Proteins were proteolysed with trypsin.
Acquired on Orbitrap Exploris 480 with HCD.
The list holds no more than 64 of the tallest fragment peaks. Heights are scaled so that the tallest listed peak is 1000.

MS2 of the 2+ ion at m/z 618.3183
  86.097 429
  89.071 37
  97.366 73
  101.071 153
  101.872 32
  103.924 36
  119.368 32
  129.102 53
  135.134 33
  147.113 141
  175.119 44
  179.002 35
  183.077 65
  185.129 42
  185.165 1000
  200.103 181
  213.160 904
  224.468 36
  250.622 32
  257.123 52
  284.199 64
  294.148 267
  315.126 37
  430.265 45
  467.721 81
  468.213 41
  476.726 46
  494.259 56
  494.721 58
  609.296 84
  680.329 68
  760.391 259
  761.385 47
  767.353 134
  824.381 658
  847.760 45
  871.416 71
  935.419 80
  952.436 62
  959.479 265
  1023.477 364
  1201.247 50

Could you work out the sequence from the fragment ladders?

In neutral form, the 2+ precursor at m/z 618.3183 has a mass of 1234.622 Da.

The y series is read from the C-terminus and starts from water plus a proton (19.018):
y1 147.113: +128.095 = K
y2 294.148: +147.035 = M(+15.99)
y4 494.259: +200.111 = a mass that would fit L/I + S, or T + V
y5 609.296: +115.037 = D
y6 680.329: +71.033 = A
y7 767.353: +87.024 = S
y8 824.381: +57.028 = G
y9 952.436: +128.055 = Q
y10 1023.477: +71.041 = A
MH+ - last y ion: 212.15 = a mass that would fit L/I + V

b series, read from the N-terminus, beginning at a proton (1.007):
b2 213.160: +212.153 = a mass that would fit L/I + V
b3 284.199: +71.039 = A

Reading, N- to C-terminus: <212.153>AQGSAD<200.111>M(ox)K (unresolved stretches are given as masses).

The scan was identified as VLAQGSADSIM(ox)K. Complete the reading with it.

212.153 = VL (calculated 212.152)
200.111 = SI (calculated 200.116)
Its calculated mass is 1234.623 Da, and the precursor gives 1234.622.

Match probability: 99%
Fragment ions: 86.097 is Imm-L/I, 101.071 is Imm-Q, 129.102 is y1-H2O, 147.113 is y1, 185.129 is int LA, 185.165 is a2, 200.103 is int AQ, 213.160 is b2, 257.123 is int AQG, 284.199 is b3, 294.148 is y2, 430.265 is y4-CH4SO, 467.721 is y9-H2O++, 468.213 is y9-NH3++, 476.726 is y9++, 494.259 is y4, 609.296 is y5, 680.329 is y6, 767.353 is y7, 824.381 is y8, 935.419 is y9-NH3, 952.436 is y9, 959.479 is y10-CH4SO, 1023.477 is y10